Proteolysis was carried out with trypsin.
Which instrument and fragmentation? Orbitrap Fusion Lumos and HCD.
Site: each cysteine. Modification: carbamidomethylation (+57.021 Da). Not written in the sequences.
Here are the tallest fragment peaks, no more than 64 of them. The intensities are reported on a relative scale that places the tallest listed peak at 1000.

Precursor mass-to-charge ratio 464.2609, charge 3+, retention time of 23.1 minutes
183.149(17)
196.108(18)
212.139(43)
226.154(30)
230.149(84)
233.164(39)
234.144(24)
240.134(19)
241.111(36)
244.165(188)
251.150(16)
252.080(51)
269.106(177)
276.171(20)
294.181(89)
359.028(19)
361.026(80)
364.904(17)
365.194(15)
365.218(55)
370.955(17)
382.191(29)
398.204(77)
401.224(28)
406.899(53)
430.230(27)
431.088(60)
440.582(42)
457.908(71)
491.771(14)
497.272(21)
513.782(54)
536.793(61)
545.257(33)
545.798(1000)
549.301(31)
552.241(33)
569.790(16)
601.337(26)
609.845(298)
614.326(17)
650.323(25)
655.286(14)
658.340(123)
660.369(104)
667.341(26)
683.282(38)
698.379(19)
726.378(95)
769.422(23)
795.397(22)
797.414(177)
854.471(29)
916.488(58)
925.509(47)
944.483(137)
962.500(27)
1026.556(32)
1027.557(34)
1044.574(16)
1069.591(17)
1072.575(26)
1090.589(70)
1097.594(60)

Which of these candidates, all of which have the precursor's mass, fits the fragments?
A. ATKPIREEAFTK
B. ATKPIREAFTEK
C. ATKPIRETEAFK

Choice C, ATKPIRETEAFK.

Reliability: 99%
Peak labels: 545.798: y9^2; 609.845: y10^2; 660.369: y11^2; 726.378: internal PIRETE; 294.181: y2; 230.149: internal TK; 1090.589: y9; 536.793: y9-H2O^2; 1097.594: b10; 365.218: y3; 513.782: b9^2; 406.899: y10^3; 212.139: internal TK-H2O; 440.582: y11^3; 1027.557: b9 13C; 1026.556: b9; 549.301: b10^2; 226.154: internal KP; 1072.575: y9-H2O; 601.337: y10-NH3^2; 497.272: y8^2; 276.171: y2-H2O; 614.326: b11-NH3^2